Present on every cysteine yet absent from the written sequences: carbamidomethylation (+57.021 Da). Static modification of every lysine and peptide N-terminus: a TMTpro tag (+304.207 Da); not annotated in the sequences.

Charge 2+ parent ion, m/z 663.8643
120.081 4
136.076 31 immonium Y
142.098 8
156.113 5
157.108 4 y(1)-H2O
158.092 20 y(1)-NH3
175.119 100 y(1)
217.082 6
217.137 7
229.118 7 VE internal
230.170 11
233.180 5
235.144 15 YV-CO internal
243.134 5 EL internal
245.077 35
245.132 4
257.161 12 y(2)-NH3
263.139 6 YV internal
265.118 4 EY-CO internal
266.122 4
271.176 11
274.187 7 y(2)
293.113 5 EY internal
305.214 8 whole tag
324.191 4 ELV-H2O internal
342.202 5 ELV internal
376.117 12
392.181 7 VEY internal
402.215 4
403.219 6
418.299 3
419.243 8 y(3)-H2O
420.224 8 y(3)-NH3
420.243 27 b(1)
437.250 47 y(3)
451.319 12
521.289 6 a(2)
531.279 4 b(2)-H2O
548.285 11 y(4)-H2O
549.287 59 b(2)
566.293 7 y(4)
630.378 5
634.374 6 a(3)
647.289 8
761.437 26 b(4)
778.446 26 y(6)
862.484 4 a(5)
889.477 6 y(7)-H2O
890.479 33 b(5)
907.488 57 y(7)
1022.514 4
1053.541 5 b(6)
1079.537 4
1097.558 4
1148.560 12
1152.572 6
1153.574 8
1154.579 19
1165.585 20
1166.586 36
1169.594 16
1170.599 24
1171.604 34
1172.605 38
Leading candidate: DELVEYVR
Estimated probability: 0.99
Modifications: only the fixed ones | Formula: C53[13C]7H96N12[15N]2O19 | Calculated mass: 1325.7152 Da

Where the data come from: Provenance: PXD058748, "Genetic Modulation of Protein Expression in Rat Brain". The sample is from Rattus norvegicus. Conditions of this sample: material: whole brain. The digestion used trypsin. Instrument = Orbitrap Fusion; fragmentation = HCD.